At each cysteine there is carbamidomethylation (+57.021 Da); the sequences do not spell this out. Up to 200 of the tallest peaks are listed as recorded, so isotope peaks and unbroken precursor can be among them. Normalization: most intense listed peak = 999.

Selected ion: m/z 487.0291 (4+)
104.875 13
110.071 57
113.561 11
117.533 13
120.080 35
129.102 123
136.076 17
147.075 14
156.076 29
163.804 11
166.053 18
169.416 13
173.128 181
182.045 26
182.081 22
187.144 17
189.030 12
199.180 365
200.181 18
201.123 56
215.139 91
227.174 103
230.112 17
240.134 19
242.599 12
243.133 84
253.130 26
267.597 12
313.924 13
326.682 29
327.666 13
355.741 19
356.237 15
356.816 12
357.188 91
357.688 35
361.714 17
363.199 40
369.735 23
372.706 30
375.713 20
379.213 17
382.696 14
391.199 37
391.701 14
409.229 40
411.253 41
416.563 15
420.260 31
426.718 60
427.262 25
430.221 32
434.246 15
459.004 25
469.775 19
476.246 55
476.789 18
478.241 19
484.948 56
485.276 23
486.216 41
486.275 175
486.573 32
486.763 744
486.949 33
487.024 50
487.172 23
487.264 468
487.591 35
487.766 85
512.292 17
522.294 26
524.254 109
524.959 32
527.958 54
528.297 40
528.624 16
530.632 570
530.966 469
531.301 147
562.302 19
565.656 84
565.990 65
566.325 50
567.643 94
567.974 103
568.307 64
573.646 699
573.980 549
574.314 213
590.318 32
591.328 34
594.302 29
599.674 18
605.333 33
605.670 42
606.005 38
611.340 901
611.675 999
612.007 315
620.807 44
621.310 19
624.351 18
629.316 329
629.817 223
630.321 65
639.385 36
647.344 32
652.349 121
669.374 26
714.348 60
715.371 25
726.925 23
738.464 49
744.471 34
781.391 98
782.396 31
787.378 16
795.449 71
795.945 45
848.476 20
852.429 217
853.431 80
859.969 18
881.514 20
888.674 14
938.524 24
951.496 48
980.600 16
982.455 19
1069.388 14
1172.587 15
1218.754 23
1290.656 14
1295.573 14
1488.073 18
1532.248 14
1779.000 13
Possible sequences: {"IIEPRKGTVVAEKDRPH": "near certain, 99%"}
PTMs: none | Elemental formula: C85H145N27O25 | Mass error: -1.6 ppm | Taxon: Homo sapiens | Precursor neutral mass: 1944.087 Da | Residues whose order the peaks leave open: P4-V9
Fragment assignments: 110.071 = Imm-H, 156.076 = y1, 173.128 = int. TV-CO, 199.180 = a2, 200.181 = a2 13C, 201.123 = int. TV, 215.139 = int. IE-CO, 227.174 = b2, 243.133 = int. IE, 253.130 = y2, 326.682 = y5++, 391.199 = y6++, 391.701 = y6++ 13C, 409.229 = y3, 426.718 = y7++, 487.024 = prec++++, 524.254 = y4, 530.632 = y14+++, 530.966 = y14+++ 13C, 531.301 = y14+++ 13C2, 573.646 = y15+++, 573.980 = y15+++ 13C, 574.314 = y15+++ 13C2, 611.340 = y16+++, 611.675 = y16+++ 13C, 612.007 = y16+++ 13C2, 652.349 = y5, 781.391 = y6, 782.396 = y6 13C, 795.449 = y14++, 795.945 = y14++ 13C, 852.429 = y7, 853.431 = y7 13C, 859.969 = y15++, 951.496 = y8

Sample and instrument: Sample origin: Homo sapiens. Spectra were acquired by HCD fragmentation.